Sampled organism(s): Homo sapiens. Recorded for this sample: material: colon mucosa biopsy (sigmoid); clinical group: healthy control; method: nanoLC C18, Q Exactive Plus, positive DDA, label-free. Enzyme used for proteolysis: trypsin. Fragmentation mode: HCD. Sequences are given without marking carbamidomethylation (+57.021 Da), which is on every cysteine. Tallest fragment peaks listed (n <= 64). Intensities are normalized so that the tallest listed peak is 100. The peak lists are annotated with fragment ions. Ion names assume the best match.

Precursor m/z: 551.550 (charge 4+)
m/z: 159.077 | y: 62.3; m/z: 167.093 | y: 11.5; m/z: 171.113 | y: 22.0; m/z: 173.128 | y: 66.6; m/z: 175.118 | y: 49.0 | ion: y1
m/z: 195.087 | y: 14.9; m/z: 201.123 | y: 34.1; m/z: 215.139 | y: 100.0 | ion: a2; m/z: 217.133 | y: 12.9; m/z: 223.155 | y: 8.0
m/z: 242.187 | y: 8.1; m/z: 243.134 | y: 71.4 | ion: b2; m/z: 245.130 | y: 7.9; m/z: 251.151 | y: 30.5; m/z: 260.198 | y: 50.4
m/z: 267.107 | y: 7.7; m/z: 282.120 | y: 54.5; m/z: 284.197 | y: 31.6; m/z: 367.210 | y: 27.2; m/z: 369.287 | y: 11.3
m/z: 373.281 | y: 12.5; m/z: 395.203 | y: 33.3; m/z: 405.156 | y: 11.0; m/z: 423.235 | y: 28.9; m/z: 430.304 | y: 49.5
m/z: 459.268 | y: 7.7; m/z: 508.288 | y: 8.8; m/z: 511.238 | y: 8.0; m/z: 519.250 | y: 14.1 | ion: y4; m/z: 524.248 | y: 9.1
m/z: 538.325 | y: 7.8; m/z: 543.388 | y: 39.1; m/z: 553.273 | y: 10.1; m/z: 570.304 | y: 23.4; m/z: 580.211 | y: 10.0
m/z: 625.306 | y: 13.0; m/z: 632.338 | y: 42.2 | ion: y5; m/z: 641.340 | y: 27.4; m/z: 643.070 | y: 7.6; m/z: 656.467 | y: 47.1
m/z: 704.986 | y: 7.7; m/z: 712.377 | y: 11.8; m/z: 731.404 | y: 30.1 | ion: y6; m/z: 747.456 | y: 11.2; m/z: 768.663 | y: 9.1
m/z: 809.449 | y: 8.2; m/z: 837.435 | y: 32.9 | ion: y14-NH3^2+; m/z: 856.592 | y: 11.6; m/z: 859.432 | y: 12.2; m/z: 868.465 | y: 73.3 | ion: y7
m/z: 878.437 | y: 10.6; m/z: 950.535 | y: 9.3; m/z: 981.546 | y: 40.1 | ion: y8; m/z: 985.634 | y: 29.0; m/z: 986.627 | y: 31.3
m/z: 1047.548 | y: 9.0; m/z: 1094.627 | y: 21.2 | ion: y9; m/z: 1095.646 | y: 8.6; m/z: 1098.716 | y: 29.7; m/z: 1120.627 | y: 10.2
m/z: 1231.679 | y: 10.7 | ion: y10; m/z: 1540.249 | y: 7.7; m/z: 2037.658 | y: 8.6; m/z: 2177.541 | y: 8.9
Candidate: LEVGIQAMEHLIHVLQTDR as its M+1 isotope (good, 90%)
PTMs: none; Intensity explained: 32%; Backbone bonds with an ion: 9 of 18; Organism: Homo sapiens; Measured neutral mass: 2202.171 Da (M+1 peak); Order not fixed by the main ion series: L1-E2, V3-E9, Q16-D18